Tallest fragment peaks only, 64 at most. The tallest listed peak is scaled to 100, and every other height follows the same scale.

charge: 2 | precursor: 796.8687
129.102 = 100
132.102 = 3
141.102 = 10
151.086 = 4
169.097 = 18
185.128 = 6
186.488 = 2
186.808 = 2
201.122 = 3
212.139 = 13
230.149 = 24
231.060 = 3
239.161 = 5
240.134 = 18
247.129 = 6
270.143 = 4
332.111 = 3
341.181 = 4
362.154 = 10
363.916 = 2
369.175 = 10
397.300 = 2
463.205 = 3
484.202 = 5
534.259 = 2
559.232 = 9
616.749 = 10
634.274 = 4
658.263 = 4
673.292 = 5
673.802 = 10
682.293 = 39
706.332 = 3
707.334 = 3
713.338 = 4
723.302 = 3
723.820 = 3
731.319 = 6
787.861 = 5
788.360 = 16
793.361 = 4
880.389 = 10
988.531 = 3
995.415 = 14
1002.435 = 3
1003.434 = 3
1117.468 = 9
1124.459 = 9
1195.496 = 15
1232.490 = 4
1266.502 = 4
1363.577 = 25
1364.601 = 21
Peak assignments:
132.102: y1
247.129: y2
362.154: y3
463.205: y4
706.332: y6
793.361: y7
880.389: y8
995.415: y9
1124.459: y10
1195.496: y11
1363.577: y13
682.293: y13^2+
230.149: b2
713.338: b7
673.802: b13^2+
731.319: b14^2+
673.292: y13-18^2+
723.820: y14-18^2+
212.139: b2-18
787.861: parent-18^2+
788.360: parent-17^2+
141.102: int. PA-28
169.097: int. PA
231.060: int. DD
240.134: int. PAA
270.143: int. TPA
332.111: int. EDS
341.181: int. TPAA
369.175: int. PAAE
484.202: int. PAAED
Hits: {"KTPAAEDSSKDTDDI": "99%"}
Elemental formula: C64H105N17O30; Monoisotopic mass: 1591.7213 Da; Precursor mass error: +1.0 ppm; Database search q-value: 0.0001; Protein match: AraC family transcriptional regulator (Moth_1537, Q2RI93); Protein's organism: Moorella thermoacetica; Precursor neutral mass: 1591.723 Da; Order not shown by the fragments: K1-T2, P3-A4, K10-D11

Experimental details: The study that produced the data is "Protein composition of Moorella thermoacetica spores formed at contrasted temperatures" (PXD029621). Organism(s): Moorella thermoacetica ATCC 39073. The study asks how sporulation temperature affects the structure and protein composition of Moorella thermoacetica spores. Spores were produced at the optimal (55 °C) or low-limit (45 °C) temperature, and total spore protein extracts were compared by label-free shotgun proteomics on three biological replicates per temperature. Sample conditions: strain: ATCC 39073; material: spores; treatment: sporulation at 55 °C; medium: meat liver agar; extract: total spore protein extract. Digest: trypsin. Which instrument and fragmentation? Exactive Plus and HCD.